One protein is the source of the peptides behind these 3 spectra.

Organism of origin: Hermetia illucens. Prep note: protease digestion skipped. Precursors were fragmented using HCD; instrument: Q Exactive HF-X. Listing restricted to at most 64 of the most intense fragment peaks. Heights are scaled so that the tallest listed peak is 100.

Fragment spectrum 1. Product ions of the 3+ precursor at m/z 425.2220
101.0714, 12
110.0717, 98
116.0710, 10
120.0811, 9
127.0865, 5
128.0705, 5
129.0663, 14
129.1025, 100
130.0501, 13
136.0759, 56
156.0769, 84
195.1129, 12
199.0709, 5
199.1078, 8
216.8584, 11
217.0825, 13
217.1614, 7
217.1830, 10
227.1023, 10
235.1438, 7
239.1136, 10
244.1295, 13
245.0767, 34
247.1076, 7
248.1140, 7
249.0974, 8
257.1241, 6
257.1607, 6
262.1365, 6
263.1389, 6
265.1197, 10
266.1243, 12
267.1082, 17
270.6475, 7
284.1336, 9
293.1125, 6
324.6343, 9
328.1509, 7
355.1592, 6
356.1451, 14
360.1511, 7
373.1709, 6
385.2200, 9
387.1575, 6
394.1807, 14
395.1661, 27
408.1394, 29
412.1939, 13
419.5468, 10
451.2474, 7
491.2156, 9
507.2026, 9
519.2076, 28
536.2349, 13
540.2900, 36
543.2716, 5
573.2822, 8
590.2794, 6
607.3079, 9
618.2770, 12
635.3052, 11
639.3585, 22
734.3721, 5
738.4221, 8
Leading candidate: KDEYVVKQQH
Certainty: 0.99
Fragment matches: 101.0714 is Q immonium, 110.0717 is H immonium, 136.0759 is Y immonium, 156.0769 is y(1), 217.0825 is internal-DE-CO, 227.1023 is b(2)-NH3, 235.1438 is internal-YV-CO, 244.1295 is b(2), 245.0767 is internal-DE, 257.1241 is internal-QQ, 257.1607 is internal-KQ, 262.1365 is y(4)-NH3(2+), 263.1389 is internal-YV, 265.1197 is internal-EY-CO, 266.1243 is y(2)-H2O, 267.1082 is y(2)-NH3, 270.6475 is y(4)(2+), 284.1336 is y(2), 293.1125 is internal-EY, 355.1592 is b(3)-H2O, 356.1451 is b(3)-NH3, 373.1709 is b(3), 385.2200 is internal-KQQ, 394.1807 is y(3)-H2O, 395.1661 is y(3)-NH3, 408.1394 is internal-DEY, 412.1939 is y(3), 419.5468 is p-NH3(3+), 451.2474 is y(7)(2+), 519.2076 is b(4)-NH3, 536.2349 is b(4), 540.2900 is y(4), 573.2822 is y(9)(2+), 607.3079 is a(5), 618.2770 is b(5)-NH3, 635.3052 is b(5), 639.3585 is y(5), 734.3721 is b(6), 738.4221 is y(6)

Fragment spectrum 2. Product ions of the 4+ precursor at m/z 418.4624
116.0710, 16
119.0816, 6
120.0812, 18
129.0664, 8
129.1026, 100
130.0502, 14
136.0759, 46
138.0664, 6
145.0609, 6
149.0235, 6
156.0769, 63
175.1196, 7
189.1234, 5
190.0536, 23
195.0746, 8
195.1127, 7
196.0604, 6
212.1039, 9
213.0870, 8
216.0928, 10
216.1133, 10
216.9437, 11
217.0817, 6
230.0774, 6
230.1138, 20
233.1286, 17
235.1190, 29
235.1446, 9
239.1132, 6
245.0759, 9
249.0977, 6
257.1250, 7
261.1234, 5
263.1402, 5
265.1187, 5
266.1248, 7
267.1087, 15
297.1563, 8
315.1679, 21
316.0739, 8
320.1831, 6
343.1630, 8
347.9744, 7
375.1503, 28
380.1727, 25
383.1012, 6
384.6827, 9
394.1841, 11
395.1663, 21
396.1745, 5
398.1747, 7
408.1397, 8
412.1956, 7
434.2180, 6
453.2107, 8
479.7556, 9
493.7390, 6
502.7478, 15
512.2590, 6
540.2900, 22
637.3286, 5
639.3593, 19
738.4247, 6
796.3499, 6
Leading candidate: HPYKDEYVVKQQH
Certainty: 0.99
Fragment matches: 136.0759 is Y immonium, 138.0664 is y(1)-H2O, 156.0769 is y(1), 235.1190 is b(2), 266.1248 is y(2)-H2O, 267.1087 is y(2)-NH3, 320.1831 is y(5)(2+), 380.1727 is b(3)-H2O, 394.1841 is y(3)-H2O, 395.1663 is y(3)-NH3, 408.1397 is internal-DEY, 412.1956 is y(3), 540.2900 is y(4), 637.3286 is y(10)(2+), 639.3593 is y(5), 738.4247 is y(6), 796.3499 is internal-PYKDEY

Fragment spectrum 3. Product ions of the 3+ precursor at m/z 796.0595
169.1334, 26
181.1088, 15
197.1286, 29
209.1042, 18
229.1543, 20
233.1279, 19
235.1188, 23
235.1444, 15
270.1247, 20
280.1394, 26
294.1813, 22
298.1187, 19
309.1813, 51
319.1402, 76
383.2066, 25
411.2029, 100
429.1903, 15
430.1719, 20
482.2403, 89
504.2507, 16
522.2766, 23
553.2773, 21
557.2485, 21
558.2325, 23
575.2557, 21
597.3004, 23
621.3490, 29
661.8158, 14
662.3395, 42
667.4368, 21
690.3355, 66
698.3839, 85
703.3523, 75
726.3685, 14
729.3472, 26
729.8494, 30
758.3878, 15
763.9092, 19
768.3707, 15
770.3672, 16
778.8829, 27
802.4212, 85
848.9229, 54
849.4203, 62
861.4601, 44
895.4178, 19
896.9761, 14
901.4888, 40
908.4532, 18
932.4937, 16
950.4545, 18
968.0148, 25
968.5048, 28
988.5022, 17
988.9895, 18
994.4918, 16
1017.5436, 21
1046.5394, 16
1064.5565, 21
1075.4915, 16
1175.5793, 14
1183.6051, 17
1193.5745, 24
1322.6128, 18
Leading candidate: (pyro)-QWIAAHPYKDEYVVKQQHY
Certainty: 0.99
Fragment matches: 181.1088 is internal-AH-CO, 209.1042 is internal-AH, 235.1188 is internal-HP, 270.1247 is a(2), 280.1394 is internal-AAH, 298.1187 is b(2), 319.1402 is y(2), 383.2066 is a(3), 411.2029 is b(3), 429.1903 is y(3)-H2O, 430.1719 is y(3)-NH3, 482.2403 is b(4), 522.2766 is internal-KQQH, 553.2773 is b(5), 557.2485 is y(4)-H2O, 558.2325 is y(4)-NH3, 575.2557 is y(4), 661.8158 is b(11)(2+), 662.3395 is a(6), 690.3355 is b(6), 703.3523 is y(5), 770.3672 is b(7)-NH3, 802.4212 is y(6), 848.9229 is y(13)(2+), 849.4203 is y(13)(2+) iso1, 901.4888 is y(7), 908.4532 is y(14)-H2O(2+), 950.4545 is b(8), 1064.5565 is y(8), 1193.5745 is b(10), 1322.6128 is b(11)

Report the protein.
Pupal cuticle protein Edg-78E (HERILL_LOCUS13157, A0A7R8V1W0).

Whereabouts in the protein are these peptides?
QWIAAHPYKDEYVVKQQHY (113-131), HPYKDEYVVKQQH (118-130), KDEYVVKQQH (121-130).

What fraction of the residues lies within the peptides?
Residue count: 19 covered of 131 total (15%).